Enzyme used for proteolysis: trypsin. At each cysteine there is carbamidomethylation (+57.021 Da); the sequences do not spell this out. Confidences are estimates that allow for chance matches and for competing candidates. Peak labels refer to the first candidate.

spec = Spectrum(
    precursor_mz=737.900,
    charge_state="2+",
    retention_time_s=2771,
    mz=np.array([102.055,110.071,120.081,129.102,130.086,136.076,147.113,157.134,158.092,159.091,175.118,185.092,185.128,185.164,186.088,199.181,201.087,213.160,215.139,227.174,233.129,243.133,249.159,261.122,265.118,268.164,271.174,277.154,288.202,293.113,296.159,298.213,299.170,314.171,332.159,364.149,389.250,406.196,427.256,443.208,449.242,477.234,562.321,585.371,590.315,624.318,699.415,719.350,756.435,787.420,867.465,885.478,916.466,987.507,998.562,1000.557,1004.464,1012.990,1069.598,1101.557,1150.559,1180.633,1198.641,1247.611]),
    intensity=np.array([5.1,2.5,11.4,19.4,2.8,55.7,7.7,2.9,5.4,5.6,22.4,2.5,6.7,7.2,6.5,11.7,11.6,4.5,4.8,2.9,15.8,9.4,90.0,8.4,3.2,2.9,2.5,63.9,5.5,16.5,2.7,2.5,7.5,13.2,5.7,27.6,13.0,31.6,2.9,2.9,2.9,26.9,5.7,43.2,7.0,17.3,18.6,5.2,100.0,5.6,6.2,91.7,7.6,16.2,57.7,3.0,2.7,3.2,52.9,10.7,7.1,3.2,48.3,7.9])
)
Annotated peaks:
| m/z | ion |
|---|---|
| 175.118 | y1 +R |
| 288.202 | y2 +I |
| 389.250 | y3 +T |
| 585.371 | y5 +PV |
| 699.415 | y6 +N |
| 756.435 | y7 +G |
| 885.478 | y8 +E |
| 998.562 | y9 +L |
| 1069.598 | y10 +A |
| 1198.641 | y11 +E |
| 277.154 | b2 +LY |
| 406.196 | b3 +E |
| 477.234 | b4 +A |
| 590.315 | b5 +L |
| 158.092 | y1-NH3 |
| 271.174 | y2-NH3 |
| 867.465 | y8-H2O |
| 1180.633 | y11-H2O |
| 249.159 | a2 |
| 449.242 | a4 |
| 562.321 | a5 |
| 157.134 | internal AL-CO |
| 185.128 | internal AL |
| 201.087 | internal EA |
| 215.139 | internal TI |
| 243.133 | internal LE |
| 265.118 | internal YE-CO |
| 293.113 | internal YE |
| 296.159 | internal EAL-H2O |
| 314.171 | internal EAL |
| 364.149 | internal YEA |
| 102.055 | imm(E) |
| 136.076 | imm(Y) |
Call: LYEALEGNPVTIR [high, 99%]
Mods: none
Calculated monoisotopic mass: 1473.7827 Da
Bonds covered: 10 of 12
Precursor neutral mass: 1473.785 Da
Order taken from the database: L1-Y2, P9-V10